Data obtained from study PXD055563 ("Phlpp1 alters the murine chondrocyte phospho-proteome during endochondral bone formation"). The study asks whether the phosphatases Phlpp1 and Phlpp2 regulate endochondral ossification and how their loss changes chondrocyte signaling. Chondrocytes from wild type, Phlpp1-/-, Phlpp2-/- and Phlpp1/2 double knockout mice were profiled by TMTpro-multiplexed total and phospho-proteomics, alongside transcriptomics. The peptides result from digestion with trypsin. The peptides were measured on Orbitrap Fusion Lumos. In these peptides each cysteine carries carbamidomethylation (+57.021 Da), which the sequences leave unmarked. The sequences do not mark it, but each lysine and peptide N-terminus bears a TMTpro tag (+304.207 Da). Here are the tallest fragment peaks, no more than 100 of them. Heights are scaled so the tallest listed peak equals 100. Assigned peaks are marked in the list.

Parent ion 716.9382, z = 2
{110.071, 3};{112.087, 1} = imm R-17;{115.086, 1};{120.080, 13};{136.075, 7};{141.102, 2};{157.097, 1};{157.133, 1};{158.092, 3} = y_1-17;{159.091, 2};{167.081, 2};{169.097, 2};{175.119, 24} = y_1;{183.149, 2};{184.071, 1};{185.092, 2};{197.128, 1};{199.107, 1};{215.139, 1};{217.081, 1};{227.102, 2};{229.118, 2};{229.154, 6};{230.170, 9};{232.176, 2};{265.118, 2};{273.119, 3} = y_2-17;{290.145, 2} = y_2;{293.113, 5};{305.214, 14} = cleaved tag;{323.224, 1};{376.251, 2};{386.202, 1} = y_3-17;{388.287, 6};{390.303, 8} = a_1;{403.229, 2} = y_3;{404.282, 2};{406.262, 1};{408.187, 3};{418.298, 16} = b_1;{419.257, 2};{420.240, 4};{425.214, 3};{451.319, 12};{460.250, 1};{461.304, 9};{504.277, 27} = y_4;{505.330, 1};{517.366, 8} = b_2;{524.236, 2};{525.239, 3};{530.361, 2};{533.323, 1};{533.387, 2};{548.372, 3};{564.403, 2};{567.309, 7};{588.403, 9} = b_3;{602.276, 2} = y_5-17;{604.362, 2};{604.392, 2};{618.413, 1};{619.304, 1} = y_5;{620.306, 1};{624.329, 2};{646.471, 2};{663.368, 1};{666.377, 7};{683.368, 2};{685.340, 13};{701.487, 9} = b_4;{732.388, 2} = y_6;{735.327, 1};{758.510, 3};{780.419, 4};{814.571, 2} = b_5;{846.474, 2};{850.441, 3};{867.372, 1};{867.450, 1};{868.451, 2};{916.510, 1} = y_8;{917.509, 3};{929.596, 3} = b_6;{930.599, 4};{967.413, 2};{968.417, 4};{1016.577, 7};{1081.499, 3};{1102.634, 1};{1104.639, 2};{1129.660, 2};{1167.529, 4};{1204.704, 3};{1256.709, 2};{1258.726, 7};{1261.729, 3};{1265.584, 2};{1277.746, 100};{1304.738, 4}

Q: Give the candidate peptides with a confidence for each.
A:
1. LVALLDTLDR - confident

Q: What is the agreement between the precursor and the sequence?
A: The calculated m/z equals 716.9384; accordingly, the error equals -0.2 ppm.

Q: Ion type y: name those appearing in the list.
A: y1, y2, y3, y4, y5, y6 and y8.

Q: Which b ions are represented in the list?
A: b1, b2, b3, b4, b5 and b6.

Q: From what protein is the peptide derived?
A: Serine/threonine-protein phosphatase 2A activator (Ptpa, P58389), residues 77 to 86.